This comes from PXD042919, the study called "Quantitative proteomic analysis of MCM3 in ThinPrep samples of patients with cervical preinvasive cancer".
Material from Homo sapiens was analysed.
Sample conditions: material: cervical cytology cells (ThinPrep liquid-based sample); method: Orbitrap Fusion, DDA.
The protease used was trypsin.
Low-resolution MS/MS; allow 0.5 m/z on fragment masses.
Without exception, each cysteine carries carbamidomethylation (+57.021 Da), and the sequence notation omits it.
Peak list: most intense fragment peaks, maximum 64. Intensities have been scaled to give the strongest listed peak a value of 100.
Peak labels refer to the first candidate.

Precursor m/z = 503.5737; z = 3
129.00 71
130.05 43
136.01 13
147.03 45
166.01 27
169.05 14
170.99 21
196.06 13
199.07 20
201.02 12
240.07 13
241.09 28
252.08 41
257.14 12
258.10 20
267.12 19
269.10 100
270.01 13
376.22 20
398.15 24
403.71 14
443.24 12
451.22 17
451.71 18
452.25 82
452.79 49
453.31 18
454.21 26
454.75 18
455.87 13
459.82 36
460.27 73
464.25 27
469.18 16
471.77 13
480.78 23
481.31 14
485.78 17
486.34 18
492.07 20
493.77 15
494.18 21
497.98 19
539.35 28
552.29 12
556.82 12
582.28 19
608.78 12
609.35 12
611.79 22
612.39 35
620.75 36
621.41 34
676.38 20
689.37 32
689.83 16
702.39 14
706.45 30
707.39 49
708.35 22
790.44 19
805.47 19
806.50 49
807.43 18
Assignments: 147.03 [y1 +K] | 790.44 [y6] | 464.25 [y7²⁺ +H] | 556.82 [y9²⁺ +QG] | 689.37 [y11²⁺ +QH] | 460.27 [y11³⁺] | 199.07 [b3²⁺ +MQH] | 582.28 [b5 +QG] | 806.50 [b7 +HS] | 403.71 [b7²⁺] | 539.35 [b9²⁺ +RD] | 807.43 [b7 13C]
Leading candidate: MQHQGHSRDREK [0.85]; alternatively MHQQGHSRDREK [0.10]
The peaks leave doubt about the order of one residue pair.
Modified residues: none
Share of listed intensity explained: 21%
Bonds covered: 7 of 11
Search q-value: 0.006
Source protein: Vacuolar protein sorting-associated protein 35 (VPS35, Q96QK1)